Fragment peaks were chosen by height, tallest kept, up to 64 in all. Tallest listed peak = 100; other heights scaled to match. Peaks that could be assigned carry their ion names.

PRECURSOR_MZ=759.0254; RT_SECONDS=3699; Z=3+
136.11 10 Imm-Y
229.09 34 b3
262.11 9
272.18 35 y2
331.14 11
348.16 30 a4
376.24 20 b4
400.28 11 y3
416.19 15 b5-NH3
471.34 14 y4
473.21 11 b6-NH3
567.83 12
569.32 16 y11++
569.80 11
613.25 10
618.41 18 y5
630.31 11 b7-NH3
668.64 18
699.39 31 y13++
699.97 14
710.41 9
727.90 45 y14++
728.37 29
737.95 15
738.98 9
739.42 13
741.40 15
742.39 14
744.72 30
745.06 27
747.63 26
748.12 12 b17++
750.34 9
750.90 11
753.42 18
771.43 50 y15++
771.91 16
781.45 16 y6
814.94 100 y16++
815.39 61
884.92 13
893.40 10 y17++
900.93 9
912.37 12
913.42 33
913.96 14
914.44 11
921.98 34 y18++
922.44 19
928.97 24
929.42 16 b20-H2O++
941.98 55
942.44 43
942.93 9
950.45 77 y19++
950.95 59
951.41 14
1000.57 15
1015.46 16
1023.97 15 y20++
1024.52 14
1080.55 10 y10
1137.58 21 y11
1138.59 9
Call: GGNFGGR[Deamidated]SSGPYGGGGQYFAKPR (90%)
Molecular formula: C100H143N31O31
Calculated mass: 2274.0566 Da
Mass error: -1.0 ppm
Matched intensity: 47%
Cleavages seen: 15 of 22
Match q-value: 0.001
Source protein: Heterogeneous nuclear ribonucleoprotein A1 (HNRNPA1, P09651)
Neutral mass: 2274.054 Da
Order not fixed by the main ion series: G1-N3, P11-Y12, G14-Q17, P22-R23

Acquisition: The sample derives from Homo sapiens. Enzymatic digestion was performed using trypsin. Recorded with HCD fragmentation (instrument: Orbitrap Fusion Lumos). MS2 resolution: low (0.5 m/z tolerance).